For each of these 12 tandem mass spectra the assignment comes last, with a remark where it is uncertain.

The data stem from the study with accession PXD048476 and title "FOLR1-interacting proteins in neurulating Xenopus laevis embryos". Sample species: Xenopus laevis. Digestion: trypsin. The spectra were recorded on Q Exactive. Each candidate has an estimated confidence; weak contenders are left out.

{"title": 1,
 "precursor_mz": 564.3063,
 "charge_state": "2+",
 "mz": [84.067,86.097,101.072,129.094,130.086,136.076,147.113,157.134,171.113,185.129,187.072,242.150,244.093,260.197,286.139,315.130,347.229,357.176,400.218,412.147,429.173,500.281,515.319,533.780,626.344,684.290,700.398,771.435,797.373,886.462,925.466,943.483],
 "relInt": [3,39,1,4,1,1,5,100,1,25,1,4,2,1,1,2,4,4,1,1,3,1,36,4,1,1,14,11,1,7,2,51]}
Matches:
  AIGN(+0.98)AGQPASIK (near certain)
Modifications: deamidation on N4
Formula: C48H82N14O17
Precursor neutral mass: 1126.598 Da
Marked peaks:
- immonium L/I, 86.10
- immonium Q, 101.07
- y1-17, 130.09
- y1, 147.11
- a2, 157.13
- internal IG, 171.11
- b2, 185.13
- internal N(+0.98)A, 187.07
- b3, 242.15
- internal GN(+0.98)A, 244.09
- y2, 260.20
- internal IGN(+0.98), 286.14
- y3, 347.23
- b4, 357.18
- y5, 515.32
- y7, 700.40
- y8, 771.44
- y9, 886.46
- y10-18, 925.47
- y10, 943.48

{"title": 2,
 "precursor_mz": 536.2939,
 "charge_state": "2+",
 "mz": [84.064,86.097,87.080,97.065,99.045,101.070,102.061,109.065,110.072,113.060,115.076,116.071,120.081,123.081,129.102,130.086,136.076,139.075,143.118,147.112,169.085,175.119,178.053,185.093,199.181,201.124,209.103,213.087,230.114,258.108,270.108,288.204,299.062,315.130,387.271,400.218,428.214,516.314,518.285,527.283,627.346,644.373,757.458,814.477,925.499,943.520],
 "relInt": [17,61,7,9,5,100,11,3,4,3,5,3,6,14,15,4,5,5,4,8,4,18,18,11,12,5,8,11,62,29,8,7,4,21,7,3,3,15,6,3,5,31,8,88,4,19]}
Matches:
  (+57.02)-AEGLQEVIR (very likely)
Modifications: carbamidomethylation on the N-terminus
Formula: C45H78N14O16
Precursor neutral mass: 1070.573 Da
Marked peaks:
- immonium L/I, 86.10
- a1, 101.07
- y1, 175.12
- a2, 230.11
- b2, 258.11
- y2, 288.20
- b3, 315.13
- y3, 387.27
- a4, 400.22
- b4, 428.21
- y4, 516.31
- precursor-18^2, 527.28
- y5-17, 627.35
- y5, 644.37
- y6, 757.46
- y7, 814.48
- y8, 943.52

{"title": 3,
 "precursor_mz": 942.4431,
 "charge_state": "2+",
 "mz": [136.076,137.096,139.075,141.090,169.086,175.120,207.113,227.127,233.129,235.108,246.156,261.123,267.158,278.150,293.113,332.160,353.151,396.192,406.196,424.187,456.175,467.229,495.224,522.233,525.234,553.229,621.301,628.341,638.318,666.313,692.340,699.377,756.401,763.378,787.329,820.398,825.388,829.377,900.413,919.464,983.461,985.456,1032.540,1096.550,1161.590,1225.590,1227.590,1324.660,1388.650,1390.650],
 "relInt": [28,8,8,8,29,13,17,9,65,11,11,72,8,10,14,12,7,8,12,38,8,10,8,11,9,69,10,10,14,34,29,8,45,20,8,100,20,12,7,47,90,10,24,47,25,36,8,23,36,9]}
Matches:
  YAPYYELYGAAVM(+15.99)EAR via the M+1 peak (near certain)
Modifications: oxidation on M13
Formula: C87H123N19O26S
Precursor neutral mass: 1882.872 Da (M+1 peak)
Marked peaks:
- immonium Y, 136.08
- y1, 175.12
- a2, 207.11
- internal PY-28, 233.13
- b2, 235.11
- y2, 246.16
- internal PY, 261.12
- internal YE, 293.11
- b3, 332.16
- internal YEL, 406.20
- internal PYY, 424.19
- internal YYE, 456.18
- a4, 467.23
- b4, 495.22
- y4, 522.23
- internal PYYE, 553.23
- y5, 621.30
- y6-64, 628.34
- internal PYYEL, 666.31
- y6, 692.34
- y7-64, 699.38
- y8-64, 756.40
- y7, 763.38
- b6, 787.33
- y8, 820.40
- internal PYYELY, 829.38
- b7, 900.41
- y9-64, 919.46
- y9, 983.46
- y10-64, 1032.54
- y10, 1096.55
- y11-64, 1161.59
- y11, 1225.59
- y12-64, 1324.66
- y12, 1388.65

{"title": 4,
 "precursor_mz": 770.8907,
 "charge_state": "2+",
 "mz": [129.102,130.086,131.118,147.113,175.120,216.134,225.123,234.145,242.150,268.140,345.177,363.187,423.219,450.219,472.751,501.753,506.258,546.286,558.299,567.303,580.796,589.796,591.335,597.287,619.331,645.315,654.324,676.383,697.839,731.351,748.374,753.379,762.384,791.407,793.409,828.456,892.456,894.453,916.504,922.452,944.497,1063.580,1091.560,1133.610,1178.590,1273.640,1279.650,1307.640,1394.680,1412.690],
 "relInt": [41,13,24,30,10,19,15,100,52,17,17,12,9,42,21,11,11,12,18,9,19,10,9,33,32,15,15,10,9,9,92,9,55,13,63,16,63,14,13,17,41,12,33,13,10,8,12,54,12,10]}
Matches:
  KTGQP(+15.99)M(+15.99)INLYTDK (long shot)
Precursor neutral mass: 1539.767 Da
Marked peaks:
- y1-18, 129.10
- y1-17, 130.09
- y1, 147.11
- y3-18, 345.18
- y3, 363.19
- b10-18^2, 580.80
- b10^2, 589.80
- b12^2, 697.84
- y6, 753.38
- precursor-17^2, 762.38
- b10, 1178.59
- b11, 1279.65
- b12, 1394.68
- y12, 1412.69

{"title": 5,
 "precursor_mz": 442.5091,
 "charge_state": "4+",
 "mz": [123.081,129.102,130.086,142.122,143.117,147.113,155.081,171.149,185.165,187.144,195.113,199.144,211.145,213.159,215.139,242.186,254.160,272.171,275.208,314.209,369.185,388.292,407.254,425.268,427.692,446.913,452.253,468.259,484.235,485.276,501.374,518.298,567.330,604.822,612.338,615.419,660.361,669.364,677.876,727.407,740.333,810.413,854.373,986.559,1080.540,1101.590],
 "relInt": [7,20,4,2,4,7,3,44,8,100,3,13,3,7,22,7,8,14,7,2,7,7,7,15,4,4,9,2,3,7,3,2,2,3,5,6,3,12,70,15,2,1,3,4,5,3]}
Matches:
  TLVVPRN(+0.98)NEQNILKK (likely)
  TLVVPRNN(+0.98)EQNILKK (long shot)
  TLVVPRNNEQ(+0.98)NILKK (long shot)
Precursor neutral mass: 1766.007 Da
Marked peaks for the first candidate:
- y1-18, 129.10
- y1-17, 130.09
- y1, 147.11
- internal VV-28, 171.15
- internal LV-28, 185.17
- a2, 187.14
- internal VV, 199.14
- internal LV, 213.16
- b2, 215.14
- internal LK, 242.19
- internal PR, 254.16
- y2, 275.21
- b3, 314.21
- y3, 388.29
- y11^3, 452.25
- internal VPRN(+0.98), 468.26
- y12^3, 485.28
- y4, 501.37
- y13^3, 518.30
- y5, 615.42
- y11-17^2, 669.36
- y11^2, 677.88
- y12^2, 727.41
- internal PRN(+0.98)NEQ, 740.33
- y8, 986.56
- y9, 1101.59

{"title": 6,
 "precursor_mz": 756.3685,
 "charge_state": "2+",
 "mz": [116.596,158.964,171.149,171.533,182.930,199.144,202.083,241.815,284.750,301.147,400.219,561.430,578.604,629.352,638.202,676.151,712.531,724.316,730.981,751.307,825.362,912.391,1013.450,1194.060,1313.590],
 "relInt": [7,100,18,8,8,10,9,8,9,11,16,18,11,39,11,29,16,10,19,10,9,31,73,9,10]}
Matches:
  VVSNVTSTSGSSGSSR (very likely)
Modifications: none
Formula: C58H102N20O27
Precursor neutral mass: 1510.722 Da
Specificity: one end was not made by the enzyme
Marked peaks:
- a2, 171.15
- b2, 199.14
- b4, 400.22
- y8, 724.32
- y9, 825.36
- y10, 912.39
- y11, 1013.45
- y14, 1313.59

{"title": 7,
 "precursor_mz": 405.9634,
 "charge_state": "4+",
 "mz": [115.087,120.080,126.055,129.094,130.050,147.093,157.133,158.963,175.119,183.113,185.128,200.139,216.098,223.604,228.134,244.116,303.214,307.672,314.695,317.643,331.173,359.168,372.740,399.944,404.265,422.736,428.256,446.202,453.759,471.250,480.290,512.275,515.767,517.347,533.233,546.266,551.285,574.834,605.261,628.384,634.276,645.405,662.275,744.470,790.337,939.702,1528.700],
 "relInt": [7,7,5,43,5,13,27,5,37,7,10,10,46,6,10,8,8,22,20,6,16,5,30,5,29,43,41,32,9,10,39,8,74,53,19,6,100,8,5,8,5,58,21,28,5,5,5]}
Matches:
  SSRN(+0.98)SESQVQLTKR (near certain)
Modifications: deamidation on N4
Formula: C64H113N23O26
Precursor neutral mass: 1619.824 Da
Marked peaks:
- y1, 175.12
- internal QV-28, 200.14
- internal SQ, 216.10
- b4^2, 223.60
- internal QV, 228.13
- y2, 303.21
- y5-17^2, 314.70
- b3, 331.17
- internal SRN(+0.98), 359.17
- y6^2, 372.74
- y3, 404.27
- y7-17^2, 428.26
- b4, 446.20
- y8^2, 480.29
- y4, 517.35
- b5, 533.23
- y5-17, 628.38
- a6, 634.28
- y5, 645.41
- b6, 662.28
- y6, 744.47

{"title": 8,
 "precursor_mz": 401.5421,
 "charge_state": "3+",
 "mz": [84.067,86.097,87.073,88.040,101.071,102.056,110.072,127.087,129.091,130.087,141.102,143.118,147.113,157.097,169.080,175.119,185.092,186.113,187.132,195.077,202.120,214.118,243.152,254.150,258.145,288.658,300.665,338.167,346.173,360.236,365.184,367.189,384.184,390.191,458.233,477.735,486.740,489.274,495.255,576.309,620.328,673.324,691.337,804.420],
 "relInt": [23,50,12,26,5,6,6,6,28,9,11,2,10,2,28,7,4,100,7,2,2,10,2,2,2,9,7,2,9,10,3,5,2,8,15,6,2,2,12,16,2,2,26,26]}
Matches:
  NVGQLDSEK(+57.02)R (likely)
Precursor neutral mass: 1201.604 Da
Marked peaks:
- immonium L/I, 86.10
- immonium D, 88.04
- immonium Q, 101.07
- immonium E, 102.06
- y1, 175.12
- b2, 214.12
- y4^2, 288.66
- y5^2, 346.17
- y2, 360.24
- y7-17^2, 458.23
- y8-17^2, 486.74
- y3, 489.27
- y8^2, 495.26
- y4, 576.31
- y5-18, 673.32
- y5, 691.34
- y6, 804.42

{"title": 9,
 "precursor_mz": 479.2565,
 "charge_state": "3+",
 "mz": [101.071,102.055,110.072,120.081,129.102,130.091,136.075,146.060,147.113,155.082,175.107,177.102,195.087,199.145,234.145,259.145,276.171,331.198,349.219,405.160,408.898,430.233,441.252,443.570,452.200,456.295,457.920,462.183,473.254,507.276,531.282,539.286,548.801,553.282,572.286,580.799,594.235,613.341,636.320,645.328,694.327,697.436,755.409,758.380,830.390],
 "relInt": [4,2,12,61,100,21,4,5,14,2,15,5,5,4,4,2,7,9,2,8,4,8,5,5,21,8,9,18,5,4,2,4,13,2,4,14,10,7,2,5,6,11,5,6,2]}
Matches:
  FKM(+15.99)NW(+15.99)PRIPSK (likely)
Precursor neutral mass: 1434.748 Da
Marked peaks:
- immonium F, 120.08
- y1-18, 129.10
- y1, 147.11
- y2, 234.15
- b2-17, 259.15
- b2, 276.17
- y3, 331.20
- y6^2, 349.22
- y10^3, 430.23
- y7-18^2, 441.25
- precursor-64^3, 457.92
- precursor-18^3, 473.25
- y8^2, 507.28
- y9-64^2, 548.80
- b8^2, 553.28
- y9-17^2, 572.29
- y9^2, 580.80
- b10-18^2, 636.32
- b10^2, 645.33
- y6, 697.44

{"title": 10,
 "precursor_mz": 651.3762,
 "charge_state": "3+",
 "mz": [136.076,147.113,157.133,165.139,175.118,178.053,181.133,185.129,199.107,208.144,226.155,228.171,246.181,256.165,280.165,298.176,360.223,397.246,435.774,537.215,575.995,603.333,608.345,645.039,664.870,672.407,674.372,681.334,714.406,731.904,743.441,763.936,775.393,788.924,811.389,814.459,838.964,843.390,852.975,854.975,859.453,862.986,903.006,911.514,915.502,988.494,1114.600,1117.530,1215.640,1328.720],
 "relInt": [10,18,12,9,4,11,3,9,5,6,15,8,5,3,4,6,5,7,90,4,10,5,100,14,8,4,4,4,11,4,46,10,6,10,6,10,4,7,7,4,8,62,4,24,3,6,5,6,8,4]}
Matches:
  KPPTVVITAQAVRNDNVK via the M+2 peak (near certain)
Modifications: none
Formula: C85H148N26O26
Precursor neutral mass: 1951.107 Da (M+2 peak)
Marked peaks:
- y1, 147.11
- b2-18, 208.14
- b2, 226.16
- y2-18, 228.17
- y2, 246.18
- internal PTV-18, 280.17
- internal PTV, 298.18
- y3, 360.22
- internal PTVV, 397.25
- precursor-17^3, 645.04
- y12^2, 664.87
- b13-18^2, 672.41
- y13^2, 714.41
- y14^2, 763.94
- y15^2, 814.46
- b16^2, 852.98
- y16^2, 862.99
- y17-17^2, 903.01
- y17^2, 911.51
- y8, 915.50
- y10, 1114.60
- y11, 1215.64
- y12, 1328.72

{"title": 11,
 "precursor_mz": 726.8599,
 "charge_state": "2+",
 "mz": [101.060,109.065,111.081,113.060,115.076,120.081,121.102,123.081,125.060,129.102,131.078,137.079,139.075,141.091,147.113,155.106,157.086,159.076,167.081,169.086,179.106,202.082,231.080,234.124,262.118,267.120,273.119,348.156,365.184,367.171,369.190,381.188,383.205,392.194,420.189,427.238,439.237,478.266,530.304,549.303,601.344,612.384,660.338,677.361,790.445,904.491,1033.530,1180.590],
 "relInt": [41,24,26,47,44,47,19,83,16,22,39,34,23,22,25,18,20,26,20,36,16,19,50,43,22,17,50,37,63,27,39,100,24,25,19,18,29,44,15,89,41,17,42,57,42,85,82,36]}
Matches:
  ASNFENLQALW(+31.99)K (very likely)
Modifications: dioxidation on W11
Formula: C65H97N17O21
Precursor neutral mass: 1451.705 Da
Marked peaks:
- immonium F, 120.08
- y1-18, 129.10
- y1, 147.11
- b2, 159.08
- internal SN, 202.08
- internal NF-28, 234.12
- internal NF, 262.12
- b3, 273.12
- y2-17, 348.16
- y2, 365.18
- a4, 392.19
- b4, 420.19
- y3, 478.27
- y4, 549.30
- y5-17, 660.34
- y5, 677.36
- y6, 790.45
- y7, 904.49
- y8, 1033.53
- y9, 1180.59

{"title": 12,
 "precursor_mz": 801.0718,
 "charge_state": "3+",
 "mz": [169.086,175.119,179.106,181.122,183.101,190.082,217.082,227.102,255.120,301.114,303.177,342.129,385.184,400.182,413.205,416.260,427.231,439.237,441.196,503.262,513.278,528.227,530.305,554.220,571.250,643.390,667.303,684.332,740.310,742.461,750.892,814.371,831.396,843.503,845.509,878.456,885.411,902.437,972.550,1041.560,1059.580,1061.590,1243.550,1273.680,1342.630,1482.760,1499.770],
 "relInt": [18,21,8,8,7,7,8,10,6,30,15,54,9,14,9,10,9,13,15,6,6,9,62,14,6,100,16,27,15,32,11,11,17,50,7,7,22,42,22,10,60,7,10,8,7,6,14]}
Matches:
  N(+0.98)GQVGNIFAPEDVSETVLNIQR (very likely)
  NGQ(+0.98)VGNIFAPEDVSETVLNIQR (long shot)
Modifications: deamidation on N1
Formula: C103H165N29O37
Precursor neutral mass: 2400.194 Da
Marked peaks for the first candidate:
- y1, 175.12
- internal SE, 217.08
- internal PE, 227.10
- b3, 301.11
- y2, 303.18
- internal PED, 342.13
- b4, 400.18
- y3, 416.26
- internal PEDV, 441.20
- y4-17, 513.28
- internal PEDVS, 528.23
- y4, 530.31
- b6-17, 554.22
- b6, 571.25
- y5, 643.39
- b7-17, 667.30
- b7, 684.33
- y6, 742.46
- b8-17, 814.37
- b8, 831.40
- y7, 843.50
- b9-17, 885.41
- b9, 902.44
- y8, 972.55
- y9-18, 1041.56
- y9, 1059.58
- b12, 1243.55
- y11, 1273.68
- b13, 1342.63
- y13-17, 1482.76
- y13, 1499.77